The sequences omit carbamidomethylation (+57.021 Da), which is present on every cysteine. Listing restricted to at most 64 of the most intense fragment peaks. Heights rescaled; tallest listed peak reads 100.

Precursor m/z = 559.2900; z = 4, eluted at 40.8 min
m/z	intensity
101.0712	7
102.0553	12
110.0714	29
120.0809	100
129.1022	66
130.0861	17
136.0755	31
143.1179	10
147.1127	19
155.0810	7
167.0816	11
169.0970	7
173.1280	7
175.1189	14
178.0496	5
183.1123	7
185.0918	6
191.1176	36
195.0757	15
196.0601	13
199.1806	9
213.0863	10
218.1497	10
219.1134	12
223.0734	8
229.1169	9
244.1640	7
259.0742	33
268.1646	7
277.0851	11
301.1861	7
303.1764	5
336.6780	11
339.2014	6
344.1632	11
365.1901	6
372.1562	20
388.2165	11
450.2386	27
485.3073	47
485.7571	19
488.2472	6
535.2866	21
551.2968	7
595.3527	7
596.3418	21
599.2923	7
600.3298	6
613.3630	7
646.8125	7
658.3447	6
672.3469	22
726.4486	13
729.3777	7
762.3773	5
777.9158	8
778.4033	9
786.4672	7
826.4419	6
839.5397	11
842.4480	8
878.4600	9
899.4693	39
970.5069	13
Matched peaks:
| m/z | ion |
|---|---|
| 147.1127 | y1 |
| 244.1640 | y2 |
| 301.1861 | y3 |
| 388.2165 | y4 |
| 535.2866 | y5 |
| 672.3469 | y6 |
| 336.6780 | y6++ |
| 842.4480 | y8 |
| 899.4693 | y9 |
| 450.2386 | y9++ |
| 970.5069 | y10 |
| 485.7571 | y10++ |
| 129.1022 | y1-H2O |
| 130.0861 | y1-NH3 |
| 658.3447 | y13-NH3++ |
| 169.0970 | b2-H2O |
| 365.1901 | int. GGLH |
| 110.0714 | Imm-H |
| 120.0809 | Imm-F |
Proposed peptide: VSSALN(+0.98)LDTSKFAGGLHFSGPK
Probability: 85%
Modified residues: deamidation on N6 | Calculated mass: 2233.1379 Da | Precursor mass error: -3.1 ppm | Backbone bonds with an ion: 9 of 21 | Source protein: Neuroblast differentiation-associated protein AHNAK (AHNAK, Q09666)

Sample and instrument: organism=Homo sapiens. Proteome study of primary human endothelial cells and fibroblasts activated with interleukin 1-beta, fractionated into secreted, cytoplasmic and nuclear proteins to define cell type-specific inflammatory signatures. This dataset holds the cytoplasmic fraction of stimulated dermal fibroblasts only. Experimental condition: material: primary fibroblasts; treatment: interleukin 1-beta; extract: cytoplasmic fraction; method: Q Exactive, data-dependent, label-free. Fragmentation was carried out by HCD.